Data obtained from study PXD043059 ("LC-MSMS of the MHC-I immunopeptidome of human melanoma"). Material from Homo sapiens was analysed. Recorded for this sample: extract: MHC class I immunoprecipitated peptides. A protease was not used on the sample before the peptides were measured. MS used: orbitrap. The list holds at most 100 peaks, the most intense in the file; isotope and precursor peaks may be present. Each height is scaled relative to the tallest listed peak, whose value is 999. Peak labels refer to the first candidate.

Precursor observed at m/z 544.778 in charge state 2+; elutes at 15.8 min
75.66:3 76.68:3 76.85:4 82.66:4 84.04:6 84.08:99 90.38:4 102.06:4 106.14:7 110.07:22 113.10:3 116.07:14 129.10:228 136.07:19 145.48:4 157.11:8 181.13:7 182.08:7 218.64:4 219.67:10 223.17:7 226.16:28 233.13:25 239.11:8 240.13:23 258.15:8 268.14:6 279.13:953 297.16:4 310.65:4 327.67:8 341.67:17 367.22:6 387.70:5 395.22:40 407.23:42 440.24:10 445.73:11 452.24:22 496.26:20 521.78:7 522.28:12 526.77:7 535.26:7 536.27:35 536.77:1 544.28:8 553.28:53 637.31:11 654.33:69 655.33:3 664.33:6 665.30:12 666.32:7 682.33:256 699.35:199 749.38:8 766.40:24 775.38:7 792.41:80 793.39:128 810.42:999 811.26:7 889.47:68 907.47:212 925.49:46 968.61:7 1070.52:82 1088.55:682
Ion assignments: 84.04 -> Imm-E-H2O, 84.08 -> Imm-K-NH3, 102.06 -> Imm-E, 110.07 -> Imm-H, 136.07 -> Imm-Y, 182.08 -> y1, 226.16 -> internal KP, 239.11 -> internal TH, 258.15 -> b2, 268.14 -> b5-H2O²⁺, 279.13 -> y2, 341.67 -> b6²⁺, 367.22 -> a3, 395.22 -> b3, 407.23 -> y3, 496.26 -> b4, 536.27 -> y4, 553.28 -> b5, 654.33 -> a6, 655.33 -> a6 13C, 665.30 -> b6-NH3, 682.33 -> b6, 792.41 -> b7-H2O, 793.39 -> b7-NH3, 810.42 -> b7, 889.47 -> b8-H2O, 907.47 -> b8, 1088.55 -> prec
Putative peptide: RTHTGEKPY
ID confidence: 98%
Other possibilities: none
Mods: none; Theoretical neutral mass: 1087.5411 Da; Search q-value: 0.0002; Precursor neutral mass: 1087.541 Da